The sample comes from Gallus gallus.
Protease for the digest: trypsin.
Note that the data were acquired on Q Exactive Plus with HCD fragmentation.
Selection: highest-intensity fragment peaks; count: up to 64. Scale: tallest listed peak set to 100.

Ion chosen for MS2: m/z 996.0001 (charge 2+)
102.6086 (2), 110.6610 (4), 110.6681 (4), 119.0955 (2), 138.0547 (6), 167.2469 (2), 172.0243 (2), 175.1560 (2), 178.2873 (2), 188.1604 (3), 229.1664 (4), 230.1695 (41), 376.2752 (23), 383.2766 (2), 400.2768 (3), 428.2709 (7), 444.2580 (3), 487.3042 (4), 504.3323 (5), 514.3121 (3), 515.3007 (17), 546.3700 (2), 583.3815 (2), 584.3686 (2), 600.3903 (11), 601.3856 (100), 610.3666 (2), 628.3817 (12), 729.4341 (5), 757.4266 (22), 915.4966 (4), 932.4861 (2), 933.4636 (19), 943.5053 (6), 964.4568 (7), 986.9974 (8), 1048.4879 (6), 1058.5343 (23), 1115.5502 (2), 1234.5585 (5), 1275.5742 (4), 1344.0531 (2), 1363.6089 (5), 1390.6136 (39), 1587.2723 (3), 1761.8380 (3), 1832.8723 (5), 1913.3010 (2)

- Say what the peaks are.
    601.39 y3
  230.17 whole tag
  1390.61 b10
  1058.53 b7
  376.28 y1
  757.43 b5
  933.46 y6
  515.30 b3
  628.38 b4
  600.39 a4
  987.00 precursor-H2O(2+)
  428.27 b2
  1048.49 y7
  943.51 b6
  1363.61 y9
  1234.56 y8
  504.33 y2
  729.43 a5
  487.30 a3
  1275.57 b9
  400.28 a2
  1115.55 b8
  610.37 b4-H2O

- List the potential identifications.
  [TMT6plex]-PTSIEWDGC[Carbamidomethyl]DPQK[TMT6plex] (high, 99%)